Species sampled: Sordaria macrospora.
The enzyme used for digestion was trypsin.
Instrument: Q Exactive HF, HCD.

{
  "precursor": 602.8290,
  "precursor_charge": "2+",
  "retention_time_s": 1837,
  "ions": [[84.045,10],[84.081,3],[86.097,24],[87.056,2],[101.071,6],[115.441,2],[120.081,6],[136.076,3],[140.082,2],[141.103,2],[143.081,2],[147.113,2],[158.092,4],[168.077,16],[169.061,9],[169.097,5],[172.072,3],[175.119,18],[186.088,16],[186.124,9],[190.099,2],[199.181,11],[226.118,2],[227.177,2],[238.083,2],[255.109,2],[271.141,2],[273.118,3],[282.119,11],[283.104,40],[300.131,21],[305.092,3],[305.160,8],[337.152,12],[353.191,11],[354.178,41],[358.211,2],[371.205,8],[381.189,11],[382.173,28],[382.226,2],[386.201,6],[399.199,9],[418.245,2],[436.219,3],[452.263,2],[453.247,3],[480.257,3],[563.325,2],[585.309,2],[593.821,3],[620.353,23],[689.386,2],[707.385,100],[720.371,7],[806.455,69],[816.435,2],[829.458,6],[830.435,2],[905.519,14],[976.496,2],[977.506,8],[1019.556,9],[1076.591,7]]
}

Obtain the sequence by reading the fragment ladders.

Taking the precursor at m/z 602.8290 with its charge of 2+, we get a neutral mass of 1203.643 Da.

Starting from water plus a proton (19.018), the y series reads from the C-terminus:
y1 175.119: +156.101 = R
y ion 563.325: +388.206 = residues not identified by this step
y ion 620.353: +57.028 = G
y ion 707.385: +87.032 = S
y ion 806.455: +99.070 = V
y ion 905.519: +99.064 = V
y ion 1019.556: +114.037 = N
y ion 1076.591: +57.035 = G
Remainder from the last y ion to MH+: 128.06 = Q

We read the b series from the N-terminus, starting from a proton (1.007):
b2 186.088: +185.081 = a gap that may be A + N, or G + Q (this step gives no order)
b3 300.131: +114.043 = N
b4 399.199: +99.068 = V

Combined: QGNVVSG[gap 388.206]R. These steps give only the mass of each gap.

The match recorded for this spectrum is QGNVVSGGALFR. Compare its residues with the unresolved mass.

388.206 = GALF (calculated 388.211)
Peptide mass: 1203.636 Da (calculated).

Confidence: 99%
Annotated peaks: {"707.39": "y(7)", "806.46": "y(8)", "283.10": "b(3)-NH3", "382.17": "b(4)-NH3", "86.10": "Imm-L/I", "620.35": "y(6)", "300.13": "b(3)", "175.12": "y(1)", "186.09": "b(2)", "168.08": "b(2)-H2O", "905.52": "y(9)", "282.12": "b(3)-H2O", "381.19": "b(4)-H2O", "84.05": "Imm-Q-NH3", "399.20": "b(4)", "169.06": "b(2)-NH3", "1019.56": "y(10)", "371.21": "a(4)", "305.16": "y(2)-NH3", "1076.59": "y(11)", "101.07": "a(1)", "120.08": "Imm-F", "158.09": "a(2)", "593.82": "prec-H2O++", "480.26": "b(5)-H2O", "273.12": "SGGA internal", "172.07": "GN internal", "563.33": "y(5)", "87.06": "Imm-N", "271.14": "GNV internal", "418.25": "y(3)-NH3"}